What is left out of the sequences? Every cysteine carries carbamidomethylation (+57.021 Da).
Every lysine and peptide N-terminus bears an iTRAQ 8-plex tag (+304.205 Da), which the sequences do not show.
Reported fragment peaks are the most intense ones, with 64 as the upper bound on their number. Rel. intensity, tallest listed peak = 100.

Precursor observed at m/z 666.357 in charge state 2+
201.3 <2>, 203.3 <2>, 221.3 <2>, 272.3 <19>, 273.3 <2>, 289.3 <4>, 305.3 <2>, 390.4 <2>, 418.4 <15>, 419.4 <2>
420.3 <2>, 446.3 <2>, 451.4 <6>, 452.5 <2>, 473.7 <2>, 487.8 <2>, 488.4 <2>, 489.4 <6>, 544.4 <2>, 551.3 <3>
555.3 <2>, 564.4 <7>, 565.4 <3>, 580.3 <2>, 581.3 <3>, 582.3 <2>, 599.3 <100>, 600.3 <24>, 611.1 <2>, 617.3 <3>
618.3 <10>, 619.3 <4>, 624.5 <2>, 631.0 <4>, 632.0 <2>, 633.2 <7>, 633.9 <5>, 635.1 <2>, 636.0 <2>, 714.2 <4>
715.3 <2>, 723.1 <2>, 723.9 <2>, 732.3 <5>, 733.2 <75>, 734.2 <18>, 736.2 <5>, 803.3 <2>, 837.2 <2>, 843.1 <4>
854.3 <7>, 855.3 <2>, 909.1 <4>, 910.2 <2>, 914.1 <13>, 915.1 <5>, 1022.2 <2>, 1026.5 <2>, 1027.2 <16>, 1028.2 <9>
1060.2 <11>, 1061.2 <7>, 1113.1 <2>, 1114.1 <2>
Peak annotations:
272.3  y2
390.4  a1
418.4  b1
419.4  b1 isotope
489.4  b2
581.3  y5-H2O
599.3  y5
618.3  b3
619.3  b3 isotope
714.2  y6
733.2  b4
734.2  b4 isotope
914.1  y8
915.1  y8 isotope
1060.2  b7
1061.2  b7 isotope
Top candidate: LAEDPTEPR
Estimated probability: 0.99
Mods: only the fixed ones | Monoisotopic mass: 1330.7035 Da | Matched intensity: 63% | Cleavages seen: 5 of 8 | Protein match: ATP-sensitive inward rectifier potassium channel 11 (Kcnj11, P70673) | Order not fixed by the main ion series: P5-E7, P8-R9

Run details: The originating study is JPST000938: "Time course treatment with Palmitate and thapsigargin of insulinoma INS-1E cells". Biological source: Rattus rattus. Digested with trypsin. Spectra from LTQ Orbitrap Velos, fragmentation method CID. Fragment masses are of low resolution, good to about 0.5 m/z.